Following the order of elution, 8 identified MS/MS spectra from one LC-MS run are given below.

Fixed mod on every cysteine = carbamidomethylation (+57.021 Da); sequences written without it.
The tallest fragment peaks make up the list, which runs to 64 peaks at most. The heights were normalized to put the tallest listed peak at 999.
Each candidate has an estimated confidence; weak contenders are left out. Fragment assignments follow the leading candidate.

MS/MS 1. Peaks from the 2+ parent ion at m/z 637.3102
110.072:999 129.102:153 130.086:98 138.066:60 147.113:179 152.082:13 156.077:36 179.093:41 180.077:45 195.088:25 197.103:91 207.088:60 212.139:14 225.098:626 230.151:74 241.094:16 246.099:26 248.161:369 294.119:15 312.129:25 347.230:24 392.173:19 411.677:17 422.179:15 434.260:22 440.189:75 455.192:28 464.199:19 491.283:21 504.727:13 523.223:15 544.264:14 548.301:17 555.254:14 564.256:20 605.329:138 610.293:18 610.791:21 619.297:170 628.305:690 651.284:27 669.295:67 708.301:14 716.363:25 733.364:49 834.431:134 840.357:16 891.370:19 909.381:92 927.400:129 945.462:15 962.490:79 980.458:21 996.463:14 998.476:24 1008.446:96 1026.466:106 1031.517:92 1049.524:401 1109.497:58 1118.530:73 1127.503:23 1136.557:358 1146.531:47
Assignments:
* 147.113 = y1 +K
* 248.161 = y2 +T
* 347.230 = y3 +V
* 434.260 = y4 +S
* 491.283 = y5 +G
* 548.301 = y6 +G
* 605.329 = y7 +G
* 834.431 = y9 +TQ
* 962.490 = y10 +Q
* 1049.524 = y11 +S
* 1136.557 = y12 +S
* 225.098 = b2 +HS
* 312.129 = b3 +S
* 440.189 = b4 +Q
* 669.295 = b6 +TQ
* 392.173 = b8++ +GG
* 840.357 = b9 +G
* 927.400 = b10 +S
* 464.199 = b10++
* 1026.466 = b11 +V
* 1127.503 = b12 +T
* 564.256 = b12++
* 129.102 = y1-H2O
* 130.086 = y1-NH3
* 230.151 = y2-H2O
* 716.363 = y8-NH3
* 945.462 = y10-NH3
* 1031.517 = y11-H2O
* 207.088 = b2-H2O
* 294.119 = b3-H2O
* 422.179 = b4-H2O
* 523.223 = b5-H2O
* 651.284 = b6-H2O
* 708.301 = b7-H2O
* 411.677 = b9-H2O++
* 909.381 = b10-H2O
* 455.192 = b10-H2O++
* 1008.446 = b11-H2O
* 504.727 = b11-H2O++
* 1109.497 = b12-H2O
* 555.254 = b12-H2O++
* 197.103 = a2
* 628.305 = prec-H2O++
* 110.072 = H immonium
Assignment: HSSQTQGGGSVTK
Confidence: 0.99

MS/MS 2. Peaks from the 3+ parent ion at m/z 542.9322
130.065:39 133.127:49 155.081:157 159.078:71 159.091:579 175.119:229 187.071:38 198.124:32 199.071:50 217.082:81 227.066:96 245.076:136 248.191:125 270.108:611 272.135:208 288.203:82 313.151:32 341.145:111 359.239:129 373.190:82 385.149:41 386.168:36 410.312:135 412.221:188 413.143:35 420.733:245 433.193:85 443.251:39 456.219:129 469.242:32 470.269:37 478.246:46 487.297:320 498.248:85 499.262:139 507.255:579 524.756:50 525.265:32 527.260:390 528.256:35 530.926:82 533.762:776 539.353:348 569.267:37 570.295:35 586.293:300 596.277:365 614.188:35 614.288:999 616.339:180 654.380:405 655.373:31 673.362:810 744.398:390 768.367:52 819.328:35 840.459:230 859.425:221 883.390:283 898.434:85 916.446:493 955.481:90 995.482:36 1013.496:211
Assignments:
* 175.119 = y1 +R
* 288.203 = y2 +I
* 359.239 = y3 +A
* 487.297 = y4 +Q
* 616.339 = y5 +E
* 673.362 = y6 +G
* 744.398 = y7 +A
* 859.425 = y8 +D
* 916.446 = y9 +G
* 1013.496 = y10 +P
* 507.255 = y10++
* 586.293 = y12++ +AS
* 272.135 = b2 +RD
* 456.219 = b4 +PS
* 527.260 = b5 +A
* 614.288 = b6 +S
* 768.367 = b8 +PG
* 883.390 = b9 +D
* 470.269 = y4-NH3
* 898.434 = y9-H2O
* 995.482 = y10-H2O
* 498.248 = y10-H2O++
* 596.277 = b6-H2O
* 433.193 = b9-H2O++
* 499.262 = a5
* 155.081 = int(PG)
* 159.078 = int(SA)
* 187.071 = int(DA)
* 270.108 = int(PGD)
* 313.151 = int(ASPG)
* 341.145 = int(PGDA)
* 386.168 = int(AGEQ)
Assignment: RDPSASPGDAGEQAIR
Confidence: 0.99

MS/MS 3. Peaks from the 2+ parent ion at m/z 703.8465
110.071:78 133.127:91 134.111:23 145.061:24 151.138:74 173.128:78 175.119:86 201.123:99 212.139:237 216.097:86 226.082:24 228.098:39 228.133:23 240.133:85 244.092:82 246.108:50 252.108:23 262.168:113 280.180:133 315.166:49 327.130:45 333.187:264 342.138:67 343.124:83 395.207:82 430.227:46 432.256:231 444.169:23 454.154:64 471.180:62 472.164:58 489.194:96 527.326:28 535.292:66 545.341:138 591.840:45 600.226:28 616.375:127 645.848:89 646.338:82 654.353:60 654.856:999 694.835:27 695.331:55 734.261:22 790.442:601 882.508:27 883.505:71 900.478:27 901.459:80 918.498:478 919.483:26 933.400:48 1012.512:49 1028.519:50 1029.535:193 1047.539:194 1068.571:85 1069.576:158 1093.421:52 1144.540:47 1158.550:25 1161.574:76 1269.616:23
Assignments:
* 175.119 = y1 +R
* 333.187 = y3 +SA
* 432.256 = y4 +V
* 545.341 = y5 +I
* 616.375 = y6 +A
* 790.442 = y8 +SS
* 918.498 = y9 +Q
* 1047.539 = y10 +E
* 1161.574 = y11 +N
* 145.061 = b2 +SG
* 246.108 = b3 +T
* 489.194 = b5 +NE
* 527.326 = y5-H2O
* 900.478 = y9-H2O
* 1029.535 = y10-H2O
* 228.098 = b3-H2O
* 342.138 = b4-H2O
* 343.124 = b4-NH3
* 471.180 = b5-H2O
* 472.164 = b5-NH3
* 600.226 = b6-NH3
* 694.835 = prec-H2O++
* 695.331 = prec-NH3++
* 216.097 = int(TN)
* 226.082 = int(NE-H2O)
* 244.092 = int(NE)
Assignment: SGTNEQSSAIVSAR
Confidence: 0.99

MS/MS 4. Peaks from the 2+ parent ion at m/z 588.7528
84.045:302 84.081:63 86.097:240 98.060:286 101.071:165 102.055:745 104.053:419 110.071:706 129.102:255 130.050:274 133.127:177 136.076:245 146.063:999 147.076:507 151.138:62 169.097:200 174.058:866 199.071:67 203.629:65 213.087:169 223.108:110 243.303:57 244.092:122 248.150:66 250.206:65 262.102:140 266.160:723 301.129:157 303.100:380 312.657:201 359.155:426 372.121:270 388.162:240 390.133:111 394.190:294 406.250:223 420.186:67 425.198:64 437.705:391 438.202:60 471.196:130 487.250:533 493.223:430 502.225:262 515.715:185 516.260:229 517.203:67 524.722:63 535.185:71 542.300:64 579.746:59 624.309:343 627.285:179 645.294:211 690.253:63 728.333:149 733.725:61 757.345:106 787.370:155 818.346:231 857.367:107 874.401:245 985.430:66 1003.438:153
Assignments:
* 147.076 = y1 +Q
* 262.102 = y2 +D
* 359.155 = y3 +P
* 487.250 = y4 +K
* 624.309 = y5 +H
* 312.657 = y5++
* 787.370 = y6 +Y
* 394.190 = y6++
* 874.401 = y7 +S
* 437.705 = y7++
* 1003.438 = y8 +E
* 502.225 = y8++
* 174.058 = b1 +[+42.0106]-M
* 303.100 = b2 +E
* 390.133 = b3 +S
* 690.253 = b5 +YH
* 818.346 = b6 +K
* 515.715 = b8++ +PD
* 130.050 = y1-NH3
* 244.092 = y2-H2O
* 985.430 = y8-H2O
* 493.223 = y8-H2O++
* 372.121 = b3-H2O
* 535.185 = b4-H2O
* 146.063 = a1
* 579.746 = prec-H2O++
* 213.087 = int(PD)
* 266.160 = int(HK)
* 301.129 = int(YH)
* 388.162 = int(SYH)
* 517.203 = int(ESYH)
* 84.045 = E-H2O immonium
* 84.081 = K-NH3 immonium
* 101.071 = Q immonium
* 102.055 = E immonium
* 104.053 = M immonium
* 110.071 = H immonium
* 136.076 = Y immonium
Assignment: [+42.0106]-MESYHKPDQ
Confidence: 0.99

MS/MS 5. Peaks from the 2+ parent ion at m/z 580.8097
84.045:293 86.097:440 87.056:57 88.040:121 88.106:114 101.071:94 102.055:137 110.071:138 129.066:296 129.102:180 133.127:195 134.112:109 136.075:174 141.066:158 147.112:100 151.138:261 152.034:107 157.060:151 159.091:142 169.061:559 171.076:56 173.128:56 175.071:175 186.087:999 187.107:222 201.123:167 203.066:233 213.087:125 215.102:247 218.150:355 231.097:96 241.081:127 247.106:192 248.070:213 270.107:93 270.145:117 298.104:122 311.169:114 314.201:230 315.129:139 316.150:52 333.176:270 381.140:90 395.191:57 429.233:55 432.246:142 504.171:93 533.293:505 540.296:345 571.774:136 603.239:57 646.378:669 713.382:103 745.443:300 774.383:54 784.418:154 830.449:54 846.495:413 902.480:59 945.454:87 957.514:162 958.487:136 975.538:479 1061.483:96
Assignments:
* 147.112 = y1 +K
* 218.150 = y2 +A
* 333.176 = y3 +D
* 432.246 = y4 +V
* 533.293 = y5 +T
* 646.378 = y6 +I
* 745.443 = y7 +V
* 846.495 = y8 +T
* 975.538 = y9 +E
* 186.087 = b2 +GQ
* 315.129 = b3 +E
* 129.102 = y1-H2O
* 201.123 = y2-NH3
* 316.150 = y3-NH3
* 957.514 = y9-H2O
* 169.061 = b2-NH3
* 298.104 = b3-NH3
* 187.107 = int(VD-CO)
* 213.087 = int(ET-H2O)
* 215.102 = int(VD)
* 231.097 = int(ET)
* 429.233 = int(ITVD)
* 84.045 = E-H2O immonium
* 86.097 = L/I immonium
* 88.040 = D immonium
* 101.071 = Q immonium
* 102.055 = E immonium
Assignment: GQETVITVDAK
Confidence: 0.99

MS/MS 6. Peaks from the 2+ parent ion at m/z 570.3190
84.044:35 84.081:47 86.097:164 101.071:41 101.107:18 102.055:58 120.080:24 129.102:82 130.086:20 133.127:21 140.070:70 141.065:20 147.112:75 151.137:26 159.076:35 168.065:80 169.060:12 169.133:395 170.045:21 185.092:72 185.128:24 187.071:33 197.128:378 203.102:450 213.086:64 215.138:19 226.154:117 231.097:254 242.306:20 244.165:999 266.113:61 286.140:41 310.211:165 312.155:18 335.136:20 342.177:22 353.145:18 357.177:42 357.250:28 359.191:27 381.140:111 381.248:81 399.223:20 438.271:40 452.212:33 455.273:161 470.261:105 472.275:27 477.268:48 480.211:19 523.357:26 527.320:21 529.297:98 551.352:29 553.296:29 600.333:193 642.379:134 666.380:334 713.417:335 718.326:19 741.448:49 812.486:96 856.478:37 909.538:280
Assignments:
* 147.112 = y1 +K
* 244.165 = y2 +P
* 359.191 = y3 +D
* 472.275 = y4 +L
* 529.297 = y5 +G
* 600.333 = y6 +A
* 713.417 = y7 +I
* 812.486 = y8 +V
* 909.538 = y9 +P
* 455.273 = y9++
* 231.097 = b2 +TE
* 129.102 = y1-H2O
* 130.086 = y1-NH3
* 226.154 = y2-H2O
* 213.086 = b2-H2O
* 203.102 = a2
* 169.133 = int(PV-CO)
* 185.128 = int(IA)
* 197.128 = int(PV)
* 286.140 = int(GLD)
* 310.211 = int(PVI)
* 357.177 = int(AGLD)
* 381.248 = int(PVIA)
* 438.271 = int(PVIAG)
* 551.352 = int(PVIAGL)
* 84.044 = E-H2O immonium
* 84.081 = K-NH3 immonium
* 86.097 = L/I immonium
* 101.107 = K immonium
* 102.055 = E immonium
Assignment: TEPVIAGLDPK
Confidence: 0.99

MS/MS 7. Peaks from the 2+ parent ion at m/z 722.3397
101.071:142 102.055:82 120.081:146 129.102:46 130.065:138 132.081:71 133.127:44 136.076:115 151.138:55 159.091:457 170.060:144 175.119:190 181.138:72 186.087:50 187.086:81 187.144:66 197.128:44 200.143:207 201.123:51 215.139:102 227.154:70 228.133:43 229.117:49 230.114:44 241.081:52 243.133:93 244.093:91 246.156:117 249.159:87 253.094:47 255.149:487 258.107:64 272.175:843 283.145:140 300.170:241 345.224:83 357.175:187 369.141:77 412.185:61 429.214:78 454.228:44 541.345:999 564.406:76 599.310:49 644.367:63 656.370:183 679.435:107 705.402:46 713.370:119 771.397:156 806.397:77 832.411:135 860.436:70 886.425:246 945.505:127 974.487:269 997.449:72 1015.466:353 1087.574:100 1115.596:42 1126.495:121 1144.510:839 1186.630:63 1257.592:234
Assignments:
* 175.119 = y1 +R
* 246.156 = y2 +A
* 345.224 = y3 +V
* 541.345 = y5 +PV
* 656.370 = y6 +D
* 771.397 = y7 +D
* 886.425 = y8 +D
* 1015.466 = y9 +E
* 1144.510 = y10 +E
* 1257.592 = y11 +L
* 300.170 = b2 +WL
* 429.214 = b3 +E
* 997.449 = y9-H2O
* 1126.495 = y10-H2O
* 272.175 = a2
* 197.128 = int(PV)
* 215.139 = int(LE-CO)
* 243.133 = int(LE)
* 102.055 = E immonium
* 159.091 = W immonium
Assignment: WLEEDDDPVVAR
Confidence: 0.99

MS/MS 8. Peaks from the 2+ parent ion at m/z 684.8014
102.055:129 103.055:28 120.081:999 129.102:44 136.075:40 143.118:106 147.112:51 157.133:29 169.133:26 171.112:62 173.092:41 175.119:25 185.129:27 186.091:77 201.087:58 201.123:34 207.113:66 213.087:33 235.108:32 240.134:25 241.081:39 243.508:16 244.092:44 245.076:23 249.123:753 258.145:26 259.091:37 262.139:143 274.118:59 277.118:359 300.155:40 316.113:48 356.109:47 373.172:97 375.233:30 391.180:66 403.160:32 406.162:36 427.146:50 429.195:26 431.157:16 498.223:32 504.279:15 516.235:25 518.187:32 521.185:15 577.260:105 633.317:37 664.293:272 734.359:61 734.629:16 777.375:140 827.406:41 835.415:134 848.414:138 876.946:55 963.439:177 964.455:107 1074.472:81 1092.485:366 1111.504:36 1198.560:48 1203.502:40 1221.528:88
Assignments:
* 147.112 = y1 +K
* 262.139 = y2 +D
* 391.180 = y3 +E
* 577.260 = y4 +W
* 664.293 = y5 +S
* 777.375 = y6 +L
* 848.414 = y7 +A
* 963.439 = y8 +D
* 1092.485 = y9 +E
* 1221.528 = y10 +E
* 277.118 = b2 +FE
* 406.162 = b3 +E
* 521.185 = b4 +D
* 129.102 = y1-H2O
* 373.172 = y3-H2O
* 1074.472 = y9-H2O
* 1203.502 = y10-H2O
* 249.123 = a2
* 157.133 = int(AL-CO)
* 185.129 = int(AL)
* 201.123 = int(LS)
* 241.081 = int(EE-H2O)
* 245.076 = int(ED)
* 259.091 = int(EE)
* 274.118 = int(SW)
* 300.155 = int(DAL)
* 316.113 = int(EDA)
* 403.160 = int(SWE)
* 429.195 = int(EDAL)
* 431.157 = int(WED)
* 518.187 = int(SWED)
* 102.055 = E immonium
* 120.081 = F immonium
Assignment: FEEDALSWEDK
Confidence: 0.99
Probably co-isolated: GLSFETTEESLR [z=2] - b2 171.112, y1 175.119, b3 258.145, y3 375.233, y4 504.279, y5 633.317, y7 835.415, y8 964.455, y10 1198.560

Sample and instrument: Sample origin: Homo sapiens. The sample: strain: HCA2-hTert; material: primary fibroblasts; genotype: wild type; treatment: heavy SILAC labeling (13C6 Arg, 13C6 Lys); time: 4 days of labeling; medium: SILAC MEM with 15% dialyzed FBS; setting: confluent quiescent culture; fraction: 2. Dissociation method: HCD.